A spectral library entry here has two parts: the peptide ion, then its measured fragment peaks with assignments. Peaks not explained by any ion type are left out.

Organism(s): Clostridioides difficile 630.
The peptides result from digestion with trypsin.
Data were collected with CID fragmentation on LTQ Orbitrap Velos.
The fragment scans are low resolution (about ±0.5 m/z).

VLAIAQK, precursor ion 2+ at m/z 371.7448
185.12/269 "a2"
213.09/308 "b2"
284.17/50 "b3"
346.20/50 "y3"
362.38/82 "parent-H2O++"
397.25/23 "b4"
459.29/65 "y4"
530.31/999 "y5"
531.30/67 "y5 M+1"
596.37/13 "b6"
643.40/60 "y6"
Probability: 98%

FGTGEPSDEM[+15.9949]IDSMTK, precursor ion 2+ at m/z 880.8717
464.24/24 "a5"
466.23/48 "y4"
474.14/152 "b5-H2O"
492.20/102 "b5"
581.21/30 "y5"
635.38/169 "y11++"
694.32/27 "y6"
728.40/25 "y13++"
778.95/59 "y14++"
807.28/30 "y15++"
970.41/54 "y8"
1085.45/52 "y9"
1086.44/21 "y9 M+1"
1172.52/30 "y10"
1251.52/32 "y11-H2O"
1252.65/27 "y11-H2O M+1"
1269.55/999 "y11"
1270.57/445 "y11 M+1"
1295.56/37 "b12"
1296.61/21 "b12 M+1"
1398.64/22 "y12"
1455.64/31 "y13"
1456.69/24 "y13 M+1"
Probability: 99%

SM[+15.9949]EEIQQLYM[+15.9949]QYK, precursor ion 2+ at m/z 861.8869
493.17/165 "b4"
585.32/508 "y4"
588.34/142 "b5-H2O"
606.17/297 "b5"
734.36/196 "b6"
748.39/949 "y5"
749.42/150 "y5 M+1"
852.66/711 "parent-H2O++"
975.49/504 "b8"
989.52/551 "y7"
990.53/241 "y7 M+1"
1100.61/249 "y8-NH3"
1117.62/999 "y8"
1118.60/347 "y8 M+1"
1138.53/370 "b9"
1230.65/311 "y9"
1231.74/158 "y9 M+1"
1285.52/252 "b10"
1413.61/146 "b11"
1488.87/198 "y11"
1576.63/316 "b12"
1577.69/226 "b12 M+1"
Probability: 99%

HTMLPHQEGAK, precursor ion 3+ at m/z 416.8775
275.20/74 "y3"
350.33/124 "b6-H2O++"
359.12/99 "b6++"
383.89/204 "y7++"
411.03/999 "parent-H2O+++"
465.32/74 "b4-H2O"
479.03/91 "b8-H2O++"
483.36/73 "b4"
488.01/73 "b8++"
505.72/97 "y9++"
507.50/150 "b9-H2O++"
515.36/74 "y5-NH3"
516.52/100 "b9++"
532.35/157 "y5"
542.98/322 "b10-H2O++"
551.97/378 "b10++"
556.51/254 "y10++"
766.45/110 "y7"
Probability: 99%